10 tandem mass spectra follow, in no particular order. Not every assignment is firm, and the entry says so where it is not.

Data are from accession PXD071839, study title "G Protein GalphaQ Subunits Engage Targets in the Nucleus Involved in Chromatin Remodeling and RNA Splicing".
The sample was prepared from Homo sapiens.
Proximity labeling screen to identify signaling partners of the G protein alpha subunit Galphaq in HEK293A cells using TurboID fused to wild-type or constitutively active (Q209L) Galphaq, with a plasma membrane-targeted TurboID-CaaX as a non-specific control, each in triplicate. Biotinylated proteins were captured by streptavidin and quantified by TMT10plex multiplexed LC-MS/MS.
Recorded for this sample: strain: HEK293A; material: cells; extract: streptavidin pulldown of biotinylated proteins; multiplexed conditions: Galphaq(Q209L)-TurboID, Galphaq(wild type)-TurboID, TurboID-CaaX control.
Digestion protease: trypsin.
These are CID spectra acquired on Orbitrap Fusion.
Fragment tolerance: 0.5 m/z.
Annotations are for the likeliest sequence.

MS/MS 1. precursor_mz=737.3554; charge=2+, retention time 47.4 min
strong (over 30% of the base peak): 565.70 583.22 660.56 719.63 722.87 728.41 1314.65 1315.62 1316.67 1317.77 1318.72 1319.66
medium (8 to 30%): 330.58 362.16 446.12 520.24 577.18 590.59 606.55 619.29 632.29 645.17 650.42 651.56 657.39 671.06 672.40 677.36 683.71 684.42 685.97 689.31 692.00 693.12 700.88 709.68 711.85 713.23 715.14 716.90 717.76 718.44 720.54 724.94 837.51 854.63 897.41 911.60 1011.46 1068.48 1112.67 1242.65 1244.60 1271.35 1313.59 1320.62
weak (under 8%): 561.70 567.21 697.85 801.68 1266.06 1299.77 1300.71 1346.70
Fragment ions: 520.24: y6; 577.18: y7 +G; 911.60: y11; 1112.67: y14 +GGS; 362.16: b1 +[TMTpro]-G; 677.36: b6; 897.41: b8 +GY; 1011.46: b10 +GG; 1068.48: b11 +G; 1299.77: b14 +SGS; 446.12: y5-NH3; 728.41: prec-H2O^2+; 1300.71: b14 isotope
Proposed peptide: [TMTpro]-GGGSGGGYGGGSGSR
Reliability: 0.90

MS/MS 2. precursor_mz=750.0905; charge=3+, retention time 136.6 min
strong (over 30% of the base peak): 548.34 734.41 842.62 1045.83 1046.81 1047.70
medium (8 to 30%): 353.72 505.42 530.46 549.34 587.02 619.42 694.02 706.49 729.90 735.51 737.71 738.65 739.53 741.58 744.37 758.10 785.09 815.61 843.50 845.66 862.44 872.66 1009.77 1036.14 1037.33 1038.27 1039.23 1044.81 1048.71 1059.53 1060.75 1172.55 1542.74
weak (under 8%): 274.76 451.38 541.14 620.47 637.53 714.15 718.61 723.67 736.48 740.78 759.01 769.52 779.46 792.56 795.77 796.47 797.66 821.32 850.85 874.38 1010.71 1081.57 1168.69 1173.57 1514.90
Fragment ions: 706.49: y3 +K[TMTpro]VR; 353.72: y3^2+; 821.32: y4 +D; 1081.57: y6 +FI; 1168.69: y7 +S; 694.02: y9^2+ +FA; 1514.90: y10 +Q; 758.10: y10^2+; 815.61: y11^2+ +N[Deamidated]; 872.66: y12^2+ +N; 505.42: b2 +[TMTpro]-SL; 619.42: b3 +N; 734.41: b4 +N[Deamidated]; 862.44: b5 +Q; 1009.77: b6 +F; 1542.74: b11; 744.37: prec-H2O^3+; 735.51: b4 isotope; 1010.71: b6 isotope
Proposed peptide: [TMTpro]-SLNN[Deamidated]QFASFIDK[TMTpro]VR
Reliability: 0.98

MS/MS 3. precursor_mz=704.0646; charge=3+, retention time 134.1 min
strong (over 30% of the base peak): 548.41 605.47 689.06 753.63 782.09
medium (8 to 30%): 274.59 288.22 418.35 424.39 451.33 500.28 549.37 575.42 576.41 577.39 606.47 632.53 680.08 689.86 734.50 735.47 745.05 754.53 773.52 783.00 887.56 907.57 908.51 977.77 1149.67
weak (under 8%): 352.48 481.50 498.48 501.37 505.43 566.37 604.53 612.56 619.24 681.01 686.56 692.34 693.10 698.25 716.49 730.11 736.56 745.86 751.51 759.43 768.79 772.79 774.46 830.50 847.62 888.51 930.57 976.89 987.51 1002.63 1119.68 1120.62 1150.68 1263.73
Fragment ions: 451.33: y1 +K[TMTpro]; 548.41: y2 +P; 605.47: y3 +G; 734.50: y4 +E; 847.62: y5 +L; 424.39: y5^2+; 481.50: y6^2+ +N; 612.56: y8^2+ +DF; 418.35: b1 +[TMTpro]-I; 505.43: b2 +S; 576.41: b3 +A; 887.56: b6 +PN[Deamidated]V; 1002.63: b7 +D; 1149.67: b8 +F; 575.42: b8^2+; 1263.73: b9 +N; 632.53: b9^2+; 689.06: b10^2+ +L; 753.63: b11^2+ +E; 782.09: b12^2+ +G; 716.49: y4-H2O; 566.37: b8-H2O^2+; 680.08: b10-H2O^2+; 549.37: y2 isotope; 577.39: b3 isotope; 606.47: y3 isotope; 735.47: y4 isotope; 888.51: b6 isotope; 1150.68: b8 isotope
Proposed peptide: [TMTpro]-ISAPN[Deamidated]VDFNLEGPK[TMTpro]
Reliability: 0.95

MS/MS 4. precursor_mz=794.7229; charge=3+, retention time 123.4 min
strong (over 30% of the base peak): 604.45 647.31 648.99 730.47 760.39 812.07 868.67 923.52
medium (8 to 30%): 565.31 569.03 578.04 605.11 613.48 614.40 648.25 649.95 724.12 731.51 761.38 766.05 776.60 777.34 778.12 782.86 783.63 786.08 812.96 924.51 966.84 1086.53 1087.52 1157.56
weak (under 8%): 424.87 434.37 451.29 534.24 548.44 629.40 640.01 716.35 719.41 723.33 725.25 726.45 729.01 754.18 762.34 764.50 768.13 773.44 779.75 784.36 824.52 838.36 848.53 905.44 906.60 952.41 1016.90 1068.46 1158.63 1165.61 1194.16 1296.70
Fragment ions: 647.31: y5; 760.39: y6 +L; 923.52: y7 +Y; 1086.53: y8 +Y; 1157.56: y9 +A; 434.37: b1 +[TMTpro]-E; 838.36: b4 +YQL; 952.41: b5 +N; 578.04: b7^2+ +DS; 613.48: b8^2+ +A; 1296.70: b9 +A; 648.99: b9^2+; 730.47: b10^2+ +Y; 812.07: b11^2+ +Y; 868.67: b12^2+ +L; 905.44: y7-H2O; 604.45: b8-H2O^2+; 648.25: y5 isotope; 761.38: y6 isotope; 924.51: y7 isotope; 1087.52: y8 isotope; 1158.63: y9 isotope
Proposed peptide: [TMTpro]-EYQLNDSAAYYLN[Deamidated]DLER
Reliability: 0.90

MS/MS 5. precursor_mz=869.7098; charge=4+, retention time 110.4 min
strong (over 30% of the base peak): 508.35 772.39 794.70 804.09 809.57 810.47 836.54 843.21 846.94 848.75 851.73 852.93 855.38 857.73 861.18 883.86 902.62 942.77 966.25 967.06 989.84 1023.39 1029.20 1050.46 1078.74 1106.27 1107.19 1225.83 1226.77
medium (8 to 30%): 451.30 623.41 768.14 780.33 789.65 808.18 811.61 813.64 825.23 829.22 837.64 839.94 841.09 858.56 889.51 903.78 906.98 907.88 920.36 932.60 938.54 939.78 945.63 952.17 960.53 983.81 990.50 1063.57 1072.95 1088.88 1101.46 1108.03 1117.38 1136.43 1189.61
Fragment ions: 451.30: y1 +K[TMTpro]; 508.35: y2 +G; 623.41: y3 +D; 809.57: y4 +W; 938.54: y5 +E; 808.18: y11^2+; 836.54: y12^2+ +G; 967.06: b12^2+; 846.94: b17^3+; 952.17: b19^3+ +EW; 990.50: b20^3+ +D
Proposed peptide: [TMTpro]-K[TMTpro]TQTVC[Carbamidomethyl]N[Deamidated]FTDGALVQHQEWDGK[TMTpro]
Reliability: 0.50
Alternative assignments: [TMTpro]-K[TMTpro]TQ[Deamidated]TVC[Carbamidomethyl]NFTDGALVQHQEWDGK[TMTpro] (confidence 0.25); [TMTpro]-K[TMTpro]TQTVC[Carbamidomethyl]NFTDGALVQHQEWDGK[TMTpro] with an M+1 precursor (confidence 0.10)

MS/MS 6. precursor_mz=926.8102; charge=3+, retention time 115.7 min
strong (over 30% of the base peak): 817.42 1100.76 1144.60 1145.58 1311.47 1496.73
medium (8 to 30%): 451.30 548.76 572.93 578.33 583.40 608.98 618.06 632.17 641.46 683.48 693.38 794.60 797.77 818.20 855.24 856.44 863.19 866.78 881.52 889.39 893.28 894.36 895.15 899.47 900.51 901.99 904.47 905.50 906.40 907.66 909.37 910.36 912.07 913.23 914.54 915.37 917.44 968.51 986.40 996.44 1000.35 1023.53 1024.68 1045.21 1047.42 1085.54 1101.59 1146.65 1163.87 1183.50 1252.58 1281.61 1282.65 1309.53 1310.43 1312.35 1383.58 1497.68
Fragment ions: 578.33: y5; 693.38: y6 +D; 1047.42: y10; 1144.60: y11 +P; 572.93: y11^2+; 1281.61: y12 +H; 641.46: y12^2+; 797.77: y15^2+ +SLI; 1163.87: y26^2+; 794.60: b7; 881.52: b8 +S; 1183.50: b12; 1383.58: b14 +SL; 1496.73: b15 +I; 817.42: b16^2+ +H; 986.40: b20^2+; 1100.76: b22^2+ +LD; 1252.58: b13-H2O; 683.48: b14-H2O^2+; 1145.58: y11 isotope; 1282.65: y12 isotope; 1497.68: b15 isotope
Proposed peptide: [TMTpro]-FGGGGGGSGGTSSLIHPGALLDSQSTR with an M+1 precursor
Reliability: 0.90

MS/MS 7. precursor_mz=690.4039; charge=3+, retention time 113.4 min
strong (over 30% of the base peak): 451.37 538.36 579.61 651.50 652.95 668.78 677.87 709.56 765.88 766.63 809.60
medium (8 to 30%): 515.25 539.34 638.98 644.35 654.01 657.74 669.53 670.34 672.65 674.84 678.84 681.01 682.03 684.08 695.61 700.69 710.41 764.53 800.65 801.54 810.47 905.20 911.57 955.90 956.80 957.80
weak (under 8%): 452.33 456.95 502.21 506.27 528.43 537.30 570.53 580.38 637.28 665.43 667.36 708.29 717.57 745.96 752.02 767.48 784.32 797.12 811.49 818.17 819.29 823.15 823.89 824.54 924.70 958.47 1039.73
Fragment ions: 451.37: y1 +K[TMTpro]; 538.36: y2 +S; 651.50: y3 +I; 764.53: y4 +L; 911.57: y5 +F; 1039.73: y6 +Q; 515.25: b7^2+; 579.61: b8^2+ +Q; 652.95: b9^2+ +F; 709.56: b10^2+ +L; 765.88: b11^2+ +I; 809.60: b12^2+ +S; 800.65: b12-H2O^2+; 700.69: y9^2+ or b10-H2O^2+; 684.08: prec-H2O^3+; 452.33: y1 isotope; 539.34: y2 isotope
Proposed peptide: [TMTpro]-AGHVC[Carbamidomethyl]TVQFLISK[TMTpro] with an M+1 precursor
Reliability: 0.99

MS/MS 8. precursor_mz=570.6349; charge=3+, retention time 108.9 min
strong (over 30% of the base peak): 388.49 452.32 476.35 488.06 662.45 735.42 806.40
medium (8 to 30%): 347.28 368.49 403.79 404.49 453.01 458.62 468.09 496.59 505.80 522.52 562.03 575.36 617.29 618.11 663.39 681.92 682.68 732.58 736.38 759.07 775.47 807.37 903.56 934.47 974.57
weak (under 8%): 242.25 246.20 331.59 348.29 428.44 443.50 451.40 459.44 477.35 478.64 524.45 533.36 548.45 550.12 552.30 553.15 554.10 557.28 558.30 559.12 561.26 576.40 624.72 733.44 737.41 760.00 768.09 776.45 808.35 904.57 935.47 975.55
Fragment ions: 246.20: y2 +AR; 347.28: y3 +T; 476.35: y4 +E; 575.36: y5 +V; 735.42: y6 +C[Carbamidomethyl]; 368.49: y6^2+; 806.40: y7 +A; 403.79: y7^2+; 934.47: y8 +Q; 468.09: y8^2+; 524.45: y9^2+ +L; 533.36: b2 +[TMTpro]-VE; 662.45: b3 +E; 775.47: b4 +L; 388.49: b4^2+; 903.56: b5 +Q; 452.32: b5^2+; 974.57: b6 +A; 488.06: b6^2+; 617.29: b8^2+ +C[Carbamidomethyl]V; 681.92: b9^2+ +E; 732.58: b10^2+ +T; 768.09: b11^2+ +A; 558.30: y5-NH3; 759.07: b11-H2O^2+; 477.35: y4 isotope; 576.40: y5 isotope; 663.39: b3 isotope; 736.38: y6 isotope; 776.45: b4 isotope; 807.37: y7 isotope; 904.57: b5 isotope; 935.47: y8 isotope; 975.55: b6 isotope
Proposed peptide: [TMTpro]-VEELQAC[Carbamidomethyl]VETAR with an M+1 precursor
Reliability: 0.99

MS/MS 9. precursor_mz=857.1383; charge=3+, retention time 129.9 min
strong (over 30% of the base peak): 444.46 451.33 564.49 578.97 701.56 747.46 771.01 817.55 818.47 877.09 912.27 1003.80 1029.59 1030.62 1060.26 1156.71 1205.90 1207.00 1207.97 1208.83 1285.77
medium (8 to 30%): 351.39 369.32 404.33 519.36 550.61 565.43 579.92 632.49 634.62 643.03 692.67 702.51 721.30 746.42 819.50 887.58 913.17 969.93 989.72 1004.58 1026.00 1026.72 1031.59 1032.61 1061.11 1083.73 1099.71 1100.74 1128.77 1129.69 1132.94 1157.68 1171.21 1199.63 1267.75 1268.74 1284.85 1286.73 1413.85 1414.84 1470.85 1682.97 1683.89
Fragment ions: 451.33: y1 +K[TMTpro]; 564.49: y2 +L; 701.56: y3 +H; 351.39: y3^2+; 887.58: y4 +W; 444.46: y4^2+; 1099.71: y6 +PD; 550.61: y6^2+; 1156.71: y7 +G; 578.97: y7^2+; 1285.77: y8 +Q[Deamidated]; 721.30: y10^2+ +GV; 771.01: y11^2+ +V; 877.09: y13^2+ +PD; 912.27: y14^2+ +A; 969.93: y15^2+ +N; 1026.00: y16^2+ +I; 1083.73: y17^2+ +D; 404.33: b1 +[TMTpro]-V; 519.36: b2 +D; 632.49: b3 +I; 746.42: b4 +N; 817.55: b5 +A; 1029.59: b7 +PD; 1128.77: b8 +V; 1284.85: b10 +GV; 643.03: b10^2+; 1413.85: b11 +Q[Deamidated]; 1470.85: b12 +G; 1682.97: b14 +PD; 1003.80: b16^2+ +WH; 1060.26: b17^2+ +L; 1268.74: y8-NH3; 1267.75: y8-H2O or b10-NH3; 565.43: y2 isotope; 702.51: y3 isotope; 1157.68: y7 isotope; 1286.73: y8 isotope; 1414.84: b11 isotope; 1683.89: b14 isotope
Proposed peptide: [TMTpro]-VDINAPDVGVQ[Deamidated]GPDWHLK[TMTpro]
Reliability: 0.95

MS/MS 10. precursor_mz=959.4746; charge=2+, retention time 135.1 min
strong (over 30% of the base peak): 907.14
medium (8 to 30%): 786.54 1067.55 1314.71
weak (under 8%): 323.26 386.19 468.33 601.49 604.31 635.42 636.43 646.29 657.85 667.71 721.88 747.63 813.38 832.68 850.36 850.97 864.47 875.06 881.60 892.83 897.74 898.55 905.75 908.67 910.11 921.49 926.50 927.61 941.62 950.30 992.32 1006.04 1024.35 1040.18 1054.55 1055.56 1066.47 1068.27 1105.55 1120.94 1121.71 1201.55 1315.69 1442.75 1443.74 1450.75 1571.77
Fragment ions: 604.31: y5; 1450.75: y12; 926.50: b5; 1054.55: b6 +Q; 1201.55: b7 +M[Oxidation]; 1314.71: b8 +I; 1442.75: b9 +Q; 1571.77: b10 +E; 786.54: b10^2+; 907.14: b12^2+ +QI; 927.61: b5 isotope; 1055.56: b6 isotope; 1315.69: b8 isotope; 1443.74: b9 isotope
Proposed peptide: [TMTpro]-YC[Carbamidomethyl]GQLQM[Oxidation]IQEQIS
Reliability: 0.90